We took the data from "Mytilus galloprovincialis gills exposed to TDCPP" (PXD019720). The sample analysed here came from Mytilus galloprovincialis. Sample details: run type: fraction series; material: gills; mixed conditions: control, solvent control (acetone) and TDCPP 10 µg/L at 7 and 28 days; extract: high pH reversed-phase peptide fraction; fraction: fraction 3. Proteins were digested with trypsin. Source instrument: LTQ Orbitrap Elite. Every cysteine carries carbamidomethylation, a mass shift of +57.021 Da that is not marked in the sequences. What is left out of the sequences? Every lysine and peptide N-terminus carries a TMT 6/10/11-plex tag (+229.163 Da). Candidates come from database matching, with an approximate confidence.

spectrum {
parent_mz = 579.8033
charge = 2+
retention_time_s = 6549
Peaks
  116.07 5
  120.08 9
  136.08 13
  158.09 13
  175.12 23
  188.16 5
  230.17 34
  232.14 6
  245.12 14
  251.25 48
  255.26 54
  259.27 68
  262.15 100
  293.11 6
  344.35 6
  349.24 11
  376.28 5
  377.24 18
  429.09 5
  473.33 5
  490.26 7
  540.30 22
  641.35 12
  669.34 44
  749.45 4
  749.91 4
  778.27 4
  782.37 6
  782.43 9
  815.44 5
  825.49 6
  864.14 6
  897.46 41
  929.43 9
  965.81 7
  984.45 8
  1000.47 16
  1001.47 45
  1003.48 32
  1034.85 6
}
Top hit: FYELDSR
Certainty: confident, 99%
Mods: only the fixed ones; Share of listed intensity explained: 52%; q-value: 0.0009; Protein: Formimidoyltransferase-cyclodeaminase (MGAL_10B006279, A0A8B6BG81); Protein positions: 423-429; Observed mass: 1157.592 Da; Residues whose order the peaks leave open: none
Explained peaks: imm F at 120.08; imm Y at 136.08; y1-NH3 at 158.09; y1 at 175.12; whole tag at 230.17; y2-NH3 at 245.12; y2 at 262.15; internal-YE at 293.11; a1 at 349.24; b1 at 377.24; y4 at 490.26; b2 at 540.30; a3 at 641.35; b3 at 669.34; y6 at 782.37; b4 at 782.43; b5 at 897.46